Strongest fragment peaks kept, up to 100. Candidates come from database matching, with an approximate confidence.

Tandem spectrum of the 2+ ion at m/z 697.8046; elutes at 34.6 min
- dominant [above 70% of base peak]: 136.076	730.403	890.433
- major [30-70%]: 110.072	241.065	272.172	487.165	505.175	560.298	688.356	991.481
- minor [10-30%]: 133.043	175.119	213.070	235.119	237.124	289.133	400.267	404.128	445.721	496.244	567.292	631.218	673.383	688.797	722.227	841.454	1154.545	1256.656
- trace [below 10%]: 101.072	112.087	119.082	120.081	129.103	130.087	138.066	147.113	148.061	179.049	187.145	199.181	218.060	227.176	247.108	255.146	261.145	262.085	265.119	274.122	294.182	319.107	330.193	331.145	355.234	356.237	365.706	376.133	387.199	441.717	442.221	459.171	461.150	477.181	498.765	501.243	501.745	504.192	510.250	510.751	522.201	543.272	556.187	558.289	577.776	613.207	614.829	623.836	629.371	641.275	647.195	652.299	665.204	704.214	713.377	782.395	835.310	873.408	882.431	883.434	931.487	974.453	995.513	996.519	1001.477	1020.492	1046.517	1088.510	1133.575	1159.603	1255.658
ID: C(+39.99)PYTC(+57.02)GLC(+57.02)KPR (leaning, 75%)
Observed mass: 1393.595 Da
Fragment annotation:
m/z 730.403: y6
m/z 136.076: imm(Y)
m/z 890.433: y7
m/z 272.172: y2
m/z 560.298: y4
m/z 505.175: b4
m/z 991.481: y8
m/z 241.065: b2
m/z 487.165: b4-H2O
m/z 496.244: y8 2+
m/z 445.721: y7 2+
m/z 213.070: a2
m/z 400.267: y3
m/z 404.128: b3
m/z 673.383: y5
m/z 175.119: y1
m/z 237.124: internal-YT-CO
m/z 1154.545: y9
m/z 722.227: b6
m/z 289.133: internal-C(+57.02)K
m/z 688.797: p-H2O 2+
m/z 133.043: imm(C(cam))
m/z 265.119: internal-YT
m/z 477.181: a4
m/z 873.408: y7-NH3
m/z 247.108: internal-YT-H2O
m/z 647.195: b5-H2O
m/z 376.133: a3
m/z 331.145: internal-C(+57.02)GL
m/z 255.146: y2-NH3
m/z 262.085: internal-TC(+57.02)
m/z 713.377: y6-NH3
m/z 577.776: y9 2+
m/z 522.201: internal-PYTC(+57.02)
m/z 365.706: y6 2+
m/z 543.272: y4-NH3
m/z 319.107: internal-TC(+57.02)G
m/z 665.204: b5
m/z 704.214: b6-H2O
m/z 974.453: y8-NH3
m/z 112.087: imm(R-NH3)
m/z 835.310: b7
m/z 274.122: internal-LC(+57.02)
m/z 218.060: internal-C(+57.02)G

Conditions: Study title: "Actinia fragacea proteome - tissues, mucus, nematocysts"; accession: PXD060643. Biological source: Actinia fragacea. The sample: extract: SDT buffer protein extract, trypsin digest. Digest: trypsin. Measured on Q Exactive HF (HCD).